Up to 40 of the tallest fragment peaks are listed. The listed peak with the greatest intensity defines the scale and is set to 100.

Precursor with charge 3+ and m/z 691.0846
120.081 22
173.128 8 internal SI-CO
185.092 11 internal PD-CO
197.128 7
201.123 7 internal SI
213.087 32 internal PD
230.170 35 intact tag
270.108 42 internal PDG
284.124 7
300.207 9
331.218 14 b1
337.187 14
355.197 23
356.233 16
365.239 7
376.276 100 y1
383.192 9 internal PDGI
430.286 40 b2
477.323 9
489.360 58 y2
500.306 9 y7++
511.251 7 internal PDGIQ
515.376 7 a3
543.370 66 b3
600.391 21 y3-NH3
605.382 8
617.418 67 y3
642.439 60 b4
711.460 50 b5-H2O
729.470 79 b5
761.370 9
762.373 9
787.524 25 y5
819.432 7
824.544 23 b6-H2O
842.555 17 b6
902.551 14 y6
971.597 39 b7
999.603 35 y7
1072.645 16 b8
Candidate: (tmt)-TVIVSIETPDGIQIK(tmt)
Match confidence: 99%
Chemical formula: C88[13C]8H165N19[15N]2O28
Intensity explained: 86%
Cleavages seen: 13 of 14
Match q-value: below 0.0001
Source protein: Complement C3 (C3, A0A9L0RG95)
Position in protein: 235-249
Species: Equus caballus
Stretches of unproven order: G11-I12

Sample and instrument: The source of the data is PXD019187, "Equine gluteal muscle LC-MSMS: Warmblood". The analysed material came from Equus caballus. The sample: strain: Warmblood; material: gluteus medius muscle; mixed groups: myofibrillar myopathy and control horses in one TMT10 set; extract: RIPA buffer protein extract, tryptic peptides. The enzyme used for digestion was trypsin. Spectra from Q Exactive HF.